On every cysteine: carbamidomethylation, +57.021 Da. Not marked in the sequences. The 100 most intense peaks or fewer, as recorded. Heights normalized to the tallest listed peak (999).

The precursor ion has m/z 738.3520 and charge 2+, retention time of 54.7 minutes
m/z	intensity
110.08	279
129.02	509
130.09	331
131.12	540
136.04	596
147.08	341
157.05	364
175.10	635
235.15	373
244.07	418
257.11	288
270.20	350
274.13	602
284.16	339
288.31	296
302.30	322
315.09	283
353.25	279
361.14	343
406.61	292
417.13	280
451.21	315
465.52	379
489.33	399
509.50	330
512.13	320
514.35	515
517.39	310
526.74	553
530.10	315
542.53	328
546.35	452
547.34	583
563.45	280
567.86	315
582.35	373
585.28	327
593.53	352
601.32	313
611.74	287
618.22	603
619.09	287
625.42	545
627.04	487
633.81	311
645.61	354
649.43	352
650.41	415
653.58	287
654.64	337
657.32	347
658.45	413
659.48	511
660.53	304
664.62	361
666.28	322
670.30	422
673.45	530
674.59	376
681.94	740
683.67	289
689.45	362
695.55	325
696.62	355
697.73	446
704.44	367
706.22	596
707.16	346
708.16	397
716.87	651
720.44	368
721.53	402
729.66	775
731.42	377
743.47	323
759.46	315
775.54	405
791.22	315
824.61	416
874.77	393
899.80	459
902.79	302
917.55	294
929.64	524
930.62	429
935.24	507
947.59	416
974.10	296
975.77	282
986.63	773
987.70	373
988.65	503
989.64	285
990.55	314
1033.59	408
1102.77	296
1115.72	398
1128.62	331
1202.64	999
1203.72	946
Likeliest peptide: LCSEGPTLEAGWR
Match probability: 99%
Alternatives: -
Modifications: only the fixed ones
Elemental formula: C63H98N18O21S
Precursor error: +1.3 ppm
Matched intensity: 23%
Protein's organism: Toxoplasma gondii
Measured neutral mass: 1474.689 Da
Order taken from the database: L1-C2, A10-W12
What each peak is:
  175.10 y1
  257.11 b2-NH3
  274.13 b2
  361.14 b3 or y2
  417.13 y7++
  465.52 y8++
  489.33 y4
  547.34 b5
  618.22 y5
  619.09 y5 iso1
  729.66 prec-H2O++
  731.42 y6
  929.64 y8
  986.63 y9
  987.70 y9 iso1
  1115.72 y10
  1202.64 y11
  1203.72 y11 iso1

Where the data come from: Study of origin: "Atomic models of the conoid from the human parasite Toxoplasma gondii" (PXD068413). The sample was prepared from Toxoplasma gondii. Digestion enzyme: trypsin. Acquisition was done on Orbitrap Eclipse. MS2 resolution: low (0.5 m/z tolerance).